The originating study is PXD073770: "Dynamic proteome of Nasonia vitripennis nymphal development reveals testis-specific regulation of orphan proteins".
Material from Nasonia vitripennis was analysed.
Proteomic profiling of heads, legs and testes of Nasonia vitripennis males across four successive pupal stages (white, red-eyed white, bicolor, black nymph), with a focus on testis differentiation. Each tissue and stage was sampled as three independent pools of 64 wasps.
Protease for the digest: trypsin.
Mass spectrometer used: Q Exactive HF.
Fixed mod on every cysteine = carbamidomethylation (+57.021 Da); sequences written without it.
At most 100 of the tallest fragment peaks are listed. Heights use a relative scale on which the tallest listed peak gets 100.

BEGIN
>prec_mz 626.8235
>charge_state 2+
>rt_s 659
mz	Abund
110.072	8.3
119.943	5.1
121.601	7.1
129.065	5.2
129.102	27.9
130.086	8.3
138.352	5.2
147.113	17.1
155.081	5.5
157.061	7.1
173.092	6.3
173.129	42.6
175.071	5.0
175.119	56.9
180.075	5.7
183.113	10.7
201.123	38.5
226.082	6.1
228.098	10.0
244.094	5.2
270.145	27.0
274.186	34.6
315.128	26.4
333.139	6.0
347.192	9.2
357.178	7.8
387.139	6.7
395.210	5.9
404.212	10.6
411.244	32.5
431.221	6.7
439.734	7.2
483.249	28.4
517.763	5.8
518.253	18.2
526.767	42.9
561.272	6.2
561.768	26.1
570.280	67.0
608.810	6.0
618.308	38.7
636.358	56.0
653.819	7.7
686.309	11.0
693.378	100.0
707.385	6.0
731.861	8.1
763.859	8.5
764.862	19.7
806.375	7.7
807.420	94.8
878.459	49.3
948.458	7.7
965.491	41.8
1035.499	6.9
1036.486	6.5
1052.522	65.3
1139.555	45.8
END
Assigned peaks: Imm-H (110.072); internal GP (155.081); internal SS-H2O (157.061); a2 (173.129); internal SS (175.071); y1 (175.119); b2-H2O (183.113); b2 (201.123); b3-H2O (270.145); y2 (274.186); internal SSSA (333.139); y6(2+) (347.192); b4-H2O (357.178); y7(2+) (404.212); y3 (411.244); y8-NH3(2+) (431.221); y8(2+) (439.734); y9(2+) (483.249); y10-H2O(2+) (517.763); y10-NH3(2+) (518.253); y10(2+) (526.767); y11-H2O(2+) (561.272); y11-NH3(2+) (561.768); y11(2+) (570.280); parent-NH3(2+) (618.308); y5 (636.358); y6 (693.378); y7 (807.420); y8 (878.459); y9-NH3 (948.458); y9 (965.491); y10-NH3 (1035.499); y10 (1052.522); y11 (1139.555)
ID: ISSSANGPQHVR, high
Modifications: none
Monoisotopic mass: 1251.6320 Da
Backbone bonds with an ion: 10 of 11
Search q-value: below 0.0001
Organism: Nasonia vitripennis
Neutral mass: 1251.632 Da